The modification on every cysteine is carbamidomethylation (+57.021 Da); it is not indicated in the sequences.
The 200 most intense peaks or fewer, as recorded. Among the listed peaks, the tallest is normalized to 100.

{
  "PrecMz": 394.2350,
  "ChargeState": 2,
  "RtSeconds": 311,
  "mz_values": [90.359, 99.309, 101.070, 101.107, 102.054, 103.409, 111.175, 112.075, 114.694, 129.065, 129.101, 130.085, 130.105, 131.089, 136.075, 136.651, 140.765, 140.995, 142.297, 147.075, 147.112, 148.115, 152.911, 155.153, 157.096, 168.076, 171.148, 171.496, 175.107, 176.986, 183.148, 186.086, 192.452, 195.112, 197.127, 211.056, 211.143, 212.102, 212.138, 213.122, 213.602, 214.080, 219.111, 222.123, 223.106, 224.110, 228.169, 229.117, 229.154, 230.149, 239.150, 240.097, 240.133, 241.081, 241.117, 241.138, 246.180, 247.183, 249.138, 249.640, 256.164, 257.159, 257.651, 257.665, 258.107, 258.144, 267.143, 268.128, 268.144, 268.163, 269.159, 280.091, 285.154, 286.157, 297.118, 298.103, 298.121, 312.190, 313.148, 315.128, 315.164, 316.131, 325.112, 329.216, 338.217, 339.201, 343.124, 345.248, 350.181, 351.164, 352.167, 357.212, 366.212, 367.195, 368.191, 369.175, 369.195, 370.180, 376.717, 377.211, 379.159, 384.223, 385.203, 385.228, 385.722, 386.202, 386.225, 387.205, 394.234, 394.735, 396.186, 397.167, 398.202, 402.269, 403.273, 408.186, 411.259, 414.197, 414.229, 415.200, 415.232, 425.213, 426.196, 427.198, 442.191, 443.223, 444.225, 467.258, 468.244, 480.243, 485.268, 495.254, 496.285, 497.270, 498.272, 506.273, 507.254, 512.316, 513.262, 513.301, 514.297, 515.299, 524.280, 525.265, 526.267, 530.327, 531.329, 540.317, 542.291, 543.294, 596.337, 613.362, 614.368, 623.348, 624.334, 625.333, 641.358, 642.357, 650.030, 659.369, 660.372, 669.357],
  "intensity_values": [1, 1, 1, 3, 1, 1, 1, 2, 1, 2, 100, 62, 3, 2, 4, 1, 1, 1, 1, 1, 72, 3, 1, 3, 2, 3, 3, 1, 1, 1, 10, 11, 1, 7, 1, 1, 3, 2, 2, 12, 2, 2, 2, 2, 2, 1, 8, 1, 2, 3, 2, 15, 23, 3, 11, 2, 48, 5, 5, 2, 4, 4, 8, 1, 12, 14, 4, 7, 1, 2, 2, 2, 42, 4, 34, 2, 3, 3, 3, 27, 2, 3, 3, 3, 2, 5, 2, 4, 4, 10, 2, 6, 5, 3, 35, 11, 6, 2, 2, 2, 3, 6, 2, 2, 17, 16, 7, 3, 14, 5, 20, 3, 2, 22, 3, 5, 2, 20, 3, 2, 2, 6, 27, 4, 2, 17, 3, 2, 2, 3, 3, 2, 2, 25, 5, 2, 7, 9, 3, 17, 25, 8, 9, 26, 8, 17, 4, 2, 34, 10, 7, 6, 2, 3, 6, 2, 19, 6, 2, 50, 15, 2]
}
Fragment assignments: y1 +K (147.112), y2 +V (246.180), y3 +V (345.248), y4 +G (402.269), y5 +Q (530.327), y6 +E (659.369), b2 +KE (258.144), b3 +Q (386.202), b4 +G (443.223), b5 +V (542.291), b6 +V (641.358), y1-H2O (129.101), y1-NH3 (130.085), y2-H2O (228.169), y2-NH3 (229.154), y5-NH3 (513.301), b2-H2O (240.133), b2-NH3 (241.117), b3-H2O (368.191), b3-NH3 (369.175), b4-H2O (425.213), b4-NH3 (426.196), b4-NH3(2+) (213.602), b5-H2O (524.280), b5-NH3 (525.265), b6-H2O (623.348), b6-NH3 (624.334), a1 (101.107), a2 (230.149), a5 (514.297), a6 (613.362), prec-NH3(2+) (385.722), prec(2+) (394.234), internal GV (157.096), internal QG (186.086), internal EQ-H2O (240.097), internal GVV (256.164), internal EQ (258.107), internal QGV (285.154), internal EQG-H2O (297.118), internal EQG (315.128), internal QGVV (384.223), internal EQGV (414.197), Imm-Q (101.070), Imm-E (102.054), y1-H2O iso1 (130.105), y1-NH3 iso1 (131.089), y1 iso1 (148.115), b2-H2O iso1 (241.138), y2 iso1 (247.183), internal QGV iso1 (286.157), internal EQG-H2O iso1 (298.121), internal EQG iso1 (316.131), b3-H2O iso1 (369.195), b3-NH3 iso1 (370.180), internal QGVV iso1 (385.228), prec-NH3(2+) iso1 (386.225), b3 iso1 (387.205), prec(2+) iso1 (394.735), y4 iso1 (403.273), internal EQGV iso1 (415.200), b4-NH3 iso1 (427.198), b4 iso1 (444.225), a5 iso1 (515.299), b5-NH3 iso1 (526.267), y5 iso1 (531.329), b5 iso1 (543.294), a6 iso1 (614.368), b6-NH3 iso1 (625.333), b6 iso1 (642.357), y6 iso1 (660.372)
Call: KEQGVVK, 99%
Modified residues: none; Molecular formula: C34H62N10O11; Theoretical neutral mass: 786.4600 Da; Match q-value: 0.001; Neutral mass: 786.455 Da; Residues the ladder does not order: none

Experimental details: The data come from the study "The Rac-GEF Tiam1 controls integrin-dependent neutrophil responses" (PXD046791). Sampled organism(s): Mus musculus. The study asks how the Rac-GEF Tiam1 controls neutrophil adhesion, migration and effector responses. Proteins binding nucleotide-free GST-Rac1-G15A were pulled down from fMLP-stimulated wild type and Tiam1 knockout mouse neutrophils and identified by mass spectrometry. Experimental condition: material: neutrophils; treatment: fMLP; bait GST-Rac1-G15A; extract: GST-Rac1-G15A pull-down, high-pH reversed-phase fractions. The proteins underwent trypsin digestion. Acquisition: HCD on Orbitrap Fusion Lumos.